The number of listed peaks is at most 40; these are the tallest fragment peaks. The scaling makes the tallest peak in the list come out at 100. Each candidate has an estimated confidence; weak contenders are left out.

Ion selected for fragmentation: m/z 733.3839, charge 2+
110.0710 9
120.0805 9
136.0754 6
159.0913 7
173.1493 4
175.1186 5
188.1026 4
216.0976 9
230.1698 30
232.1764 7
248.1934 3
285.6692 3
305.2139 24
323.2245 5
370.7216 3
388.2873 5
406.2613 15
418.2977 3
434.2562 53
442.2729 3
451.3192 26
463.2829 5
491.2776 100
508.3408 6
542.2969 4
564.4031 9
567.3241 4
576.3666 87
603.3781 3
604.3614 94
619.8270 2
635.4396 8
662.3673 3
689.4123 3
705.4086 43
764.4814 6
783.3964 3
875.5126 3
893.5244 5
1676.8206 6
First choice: NTGNWEEALK[TMTpro]
Assignment confidence: 90%
Elemental formula: C58[13C]7H101N15[15N]2O21
Calculated monoisotopic mass: 1464.7533 Da
Error: -0.1 ppm
Share of listed intensity explained: 16%
Backbone bonds with an ion: 6 of 9
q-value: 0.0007
From protein: tRNA methyltransferase 10 homolog C (Trmt10c, Q3UFY8)
Location: 360-369
Species: Mus musculus
Measured neutral mass: 1464.753 Da
Fragment matches:
159.0913 imm. W
188.1026 a2
216.0976 b2
305.2139 tag ion
451.3192 y1
564.4031 y2
635.4396 y3
764.4814 y4
875.5126 y5-18
893.5244 y5

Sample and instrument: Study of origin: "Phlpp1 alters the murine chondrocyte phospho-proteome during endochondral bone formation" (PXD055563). This one is from Mus musculus. Recorded for this sample: material: chondrocytes; extract: total protein (unenriched); fraction: 02. The peptides result from digestion with trypsin. For these measurements the instrument was Orbitrap Fusion Lumos.